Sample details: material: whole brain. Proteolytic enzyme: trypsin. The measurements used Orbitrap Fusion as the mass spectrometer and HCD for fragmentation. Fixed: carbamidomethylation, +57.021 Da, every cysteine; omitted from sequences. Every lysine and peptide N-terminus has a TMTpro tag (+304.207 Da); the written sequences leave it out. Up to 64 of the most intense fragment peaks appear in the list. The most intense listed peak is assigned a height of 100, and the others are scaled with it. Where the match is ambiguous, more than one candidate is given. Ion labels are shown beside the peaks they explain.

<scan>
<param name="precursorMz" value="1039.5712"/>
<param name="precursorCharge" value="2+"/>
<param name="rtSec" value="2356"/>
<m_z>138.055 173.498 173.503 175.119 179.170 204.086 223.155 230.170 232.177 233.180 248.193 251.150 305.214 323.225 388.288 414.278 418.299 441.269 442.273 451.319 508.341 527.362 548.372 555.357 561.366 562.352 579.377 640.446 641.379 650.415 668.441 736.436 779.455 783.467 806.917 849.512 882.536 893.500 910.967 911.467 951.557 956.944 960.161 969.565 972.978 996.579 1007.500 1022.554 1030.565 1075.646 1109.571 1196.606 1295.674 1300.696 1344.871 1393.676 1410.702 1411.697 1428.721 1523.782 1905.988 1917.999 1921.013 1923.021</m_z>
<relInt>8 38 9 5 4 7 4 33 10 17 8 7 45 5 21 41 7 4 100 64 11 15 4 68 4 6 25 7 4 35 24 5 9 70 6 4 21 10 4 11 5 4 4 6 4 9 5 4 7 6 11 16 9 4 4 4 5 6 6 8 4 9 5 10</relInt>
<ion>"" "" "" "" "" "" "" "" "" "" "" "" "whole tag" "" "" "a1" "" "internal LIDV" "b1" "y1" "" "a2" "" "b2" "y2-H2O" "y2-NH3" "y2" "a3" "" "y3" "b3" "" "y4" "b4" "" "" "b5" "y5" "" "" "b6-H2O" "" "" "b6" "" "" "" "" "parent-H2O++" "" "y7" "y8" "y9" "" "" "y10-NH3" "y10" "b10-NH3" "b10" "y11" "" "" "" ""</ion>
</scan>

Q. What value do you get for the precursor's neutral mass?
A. 2077.128 Da; that is (m/z − 1.00728) times 2.

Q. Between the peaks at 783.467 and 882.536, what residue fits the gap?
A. The gap amounts to 99.069; the matching residue is valine (V) at residue mass 99.068.

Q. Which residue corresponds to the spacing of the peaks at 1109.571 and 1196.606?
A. The distance between the peaks is 87.035, which fits the residue mass of serine (S), 87.032.

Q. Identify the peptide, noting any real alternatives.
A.
1) HLIDVSSENEAQK 0.99

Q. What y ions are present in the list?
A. y1, y2, y3, y4, y5, y7, y8, y9, y10 and y11.

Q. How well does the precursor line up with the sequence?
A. Error -1.1 ppm vs. calculated m/z 1039.5723.

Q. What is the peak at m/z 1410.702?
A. At m/z 1410.702 the ion is y10, which denotes the last 10 residues (DVSSENEAQK), charge 1+.